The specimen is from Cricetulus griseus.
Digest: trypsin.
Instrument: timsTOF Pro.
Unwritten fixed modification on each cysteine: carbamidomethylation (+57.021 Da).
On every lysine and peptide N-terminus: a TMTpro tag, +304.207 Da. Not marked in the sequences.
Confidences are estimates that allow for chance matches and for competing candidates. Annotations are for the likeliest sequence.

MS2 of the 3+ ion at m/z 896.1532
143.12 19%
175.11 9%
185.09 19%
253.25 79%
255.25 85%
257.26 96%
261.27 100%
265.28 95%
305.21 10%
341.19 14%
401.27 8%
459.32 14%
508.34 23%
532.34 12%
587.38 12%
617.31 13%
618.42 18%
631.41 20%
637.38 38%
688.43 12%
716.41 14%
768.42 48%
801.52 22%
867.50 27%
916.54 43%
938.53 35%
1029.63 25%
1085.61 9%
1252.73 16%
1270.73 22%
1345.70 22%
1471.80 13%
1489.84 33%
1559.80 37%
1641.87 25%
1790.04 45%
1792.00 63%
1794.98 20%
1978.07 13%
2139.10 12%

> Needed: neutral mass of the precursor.
Multiplying (m/z − 1.00728) by 3 gives a neutral mass of 2685.438 Da.

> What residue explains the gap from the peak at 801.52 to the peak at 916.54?
The gap comes to 115.02. The residue that fits is aspartate (D), residue mass 115.03.

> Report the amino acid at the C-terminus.
It is lysine (K).

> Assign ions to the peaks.
508.34 (y_2+ +GK); 637.38 (y_3+ +E); 768.42 (y_4+ +M); 867.50 (y_5+ +V); 938.53 (y_6+ +A); 532.34 (b_3+ +GAV); 631.41 (b_4+ +V); 688.43 (b_5+ +G); 801.52 (b_6+ +I); 916.54 (b_7+ +D); 1029.63 (b_8+ +L); 1270.73 (b_11-H2O+); 1471.80 (b_13-H2O+)

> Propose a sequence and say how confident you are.
GAVVGIDLGTTNSCVAVMEGK 0.99

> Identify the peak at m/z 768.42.
What appears at m/z 768.42 is y_4+, namely the last 4 residues (MEGK), charge 1+.

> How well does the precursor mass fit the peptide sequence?
Calc. m/z 896.1515, error +1.9 ppm.

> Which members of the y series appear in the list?
y2, y3, y4, y5 and y6.

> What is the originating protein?
Stress-70 protein, mitochondrial (HSPA9, O35501), residues 53 to 73; the same sequence is also encoded elsewhere (other genes: 3).